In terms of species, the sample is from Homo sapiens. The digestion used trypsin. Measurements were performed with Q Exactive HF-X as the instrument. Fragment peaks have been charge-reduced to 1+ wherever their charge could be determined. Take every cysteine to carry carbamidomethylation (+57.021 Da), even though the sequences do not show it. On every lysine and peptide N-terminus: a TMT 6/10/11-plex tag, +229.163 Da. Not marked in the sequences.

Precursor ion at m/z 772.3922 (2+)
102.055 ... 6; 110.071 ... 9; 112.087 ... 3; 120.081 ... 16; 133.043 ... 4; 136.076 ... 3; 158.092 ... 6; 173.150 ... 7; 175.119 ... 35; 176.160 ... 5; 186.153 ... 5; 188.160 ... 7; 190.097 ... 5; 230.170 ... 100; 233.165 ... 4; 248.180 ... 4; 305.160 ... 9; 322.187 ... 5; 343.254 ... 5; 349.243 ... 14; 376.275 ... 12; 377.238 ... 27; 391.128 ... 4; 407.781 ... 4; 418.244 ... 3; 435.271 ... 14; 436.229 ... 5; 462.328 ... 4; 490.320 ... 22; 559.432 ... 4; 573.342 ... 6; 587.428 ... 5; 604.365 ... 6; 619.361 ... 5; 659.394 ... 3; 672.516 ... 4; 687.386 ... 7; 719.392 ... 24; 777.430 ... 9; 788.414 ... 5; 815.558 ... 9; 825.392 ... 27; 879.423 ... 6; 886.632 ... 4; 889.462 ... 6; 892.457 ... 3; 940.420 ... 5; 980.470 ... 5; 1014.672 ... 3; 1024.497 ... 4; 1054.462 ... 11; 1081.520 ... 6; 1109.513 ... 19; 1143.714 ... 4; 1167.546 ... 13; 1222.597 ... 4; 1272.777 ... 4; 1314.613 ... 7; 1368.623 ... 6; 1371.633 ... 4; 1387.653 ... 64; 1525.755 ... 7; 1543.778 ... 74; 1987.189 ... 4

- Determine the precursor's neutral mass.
  M = (m/z − 1.00728) × 2 = 1542.770 Da.

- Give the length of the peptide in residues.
  It contains 10 residues.

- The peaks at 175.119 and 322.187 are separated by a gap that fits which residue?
  The interval measures 147.068 and matches phenylalanine (F), residue mass 147.068.

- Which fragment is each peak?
  whole tag at 230.170 | precursor at 1543.778 | y1 at 175.119 | b1 at 377.238 | y6 at 825.392 | b4 at 719.392 | b2 at 490.320 | b7 at 1109.513 | Imm-F at 120.081 | a1 at 349.243 | y3 at 435.271 | y9 at 1167.546 | y8 at 1054.462 | y2-NH3 at 305.160 | b5 at 879.423 | y1-NH3 at 158.092 | Imm-E at 102.055 | b3 at 604.365 | a7 at 1081.520 | b6 at 980.470 | y2 at 322.187 | y7 at 940.420 | b8 at 1222.597 | Imm-C(cam) at 133.043 | internal-CTE at 391.128 | a2 at 462.328 | Imm-R-NH3 at 112.087 | y3-NH3 at 418.244

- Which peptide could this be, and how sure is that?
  {"FINDCTELFR": "confident"}

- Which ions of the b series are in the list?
  b1, b2, b3, b4, b5, b6, b7 and b8.

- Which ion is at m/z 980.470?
  The peak at m/z 980.470 is b6: the first 6 residues (FINDCT), charge 1+.

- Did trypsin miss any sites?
  No missed cleavages.

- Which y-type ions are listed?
  y1, y2, y3, y6, y7, y8 and y9.